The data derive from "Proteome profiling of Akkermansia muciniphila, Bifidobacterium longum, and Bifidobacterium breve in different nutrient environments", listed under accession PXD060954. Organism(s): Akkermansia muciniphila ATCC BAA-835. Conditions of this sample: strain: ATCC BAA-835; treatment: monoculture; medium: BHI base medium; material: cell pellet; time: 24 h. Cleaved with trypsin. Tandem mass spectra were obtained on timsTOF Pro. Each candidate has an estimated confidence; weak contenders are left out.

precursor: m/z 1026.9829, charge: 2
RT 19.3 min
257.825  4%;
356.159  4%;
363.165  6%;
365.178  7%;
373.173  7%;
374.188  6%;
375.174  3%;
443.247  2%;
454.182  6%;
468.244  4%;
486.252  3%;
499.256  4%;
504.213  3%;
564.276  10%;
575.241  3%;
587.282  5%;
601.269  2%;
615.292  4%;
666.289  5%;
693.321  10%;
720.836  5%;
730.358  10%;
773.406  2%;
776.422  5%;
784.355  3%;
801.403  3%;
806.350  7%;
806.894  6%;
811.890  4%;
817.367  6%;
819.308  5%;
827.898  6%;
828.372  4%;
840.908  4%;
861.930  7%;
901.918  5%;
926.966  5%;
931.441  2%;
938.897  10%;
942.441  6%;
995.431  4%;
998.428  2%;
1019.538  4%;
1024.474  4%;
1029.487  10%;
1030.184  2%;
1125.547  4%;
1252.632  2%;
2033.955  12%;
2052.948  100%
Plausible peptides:
* TEAAIDSLETSELELM(+15.99)ER: 90%
PTMs: oxidation on M16; Elemental formula: C84H141N21O36S; Calculated monoisotopic mass: 2051.9569 Da; Precursor error: -2.7 ppm; Source protein: Uncharacterized protein (Amuc_0574, B2UPD4); Protein positions: 107-124; Organism: Akkermansia muciniphila; Precursor neutral mass: 2051.951 Da; Residues whose order the peaks leave open: T1-A4, D6-L8, E9-L13, L15-R18
Assigned peaks:
257.825  4% unknown;
356.159  4% unknown;
363.165  6% unknown;
365.178  7% unknown;
373.173  7% b4;
374.188  6% unknown;
375.174  3% unknown;
443.247  2% unknown;
454.182  6% unknown;
468.244  4% b5-H2O;
486.252  3% b5;
499.256  4% unknown;
504.213  3% unknown;
564.276  10% y4;
575.241  3% unknown;
587.282  5% unknown;
601.269  2% unknown;
615.292  4% unknown;
666.289  5% unknown;
693.321  10% y5;
720.836  5% unknown;
730.358  10% unknown;
773.406  2% a8;
776.422  5% unknown;
784.355  3% y13++;
801.403  3% b8;
806.350  7% unknown;
806.894  6% unknown;
811.890  4% unknown;
817.367  6% unknown;
819.308  5% unknown;
827.898  6% unknown;
828.372  4% unknown;
840.908  4% y14++;
861.930  7% unknown;
901.918  5% unknown;
926.966  5% unknown;
931.441  2% unknown;
938.897  10% unknown;
942.441  6% unknown;
995.431  4% unknown;
998.428  2% unknown;
1019.538  4% unknown;
1024.474  4% unknown;
1029.487  10% unknown;
1030.184  2% unknown;
1125.547  4% unknown;
1252.632  2% unknown;
2033.955  12% unknown;
2052.948  100% p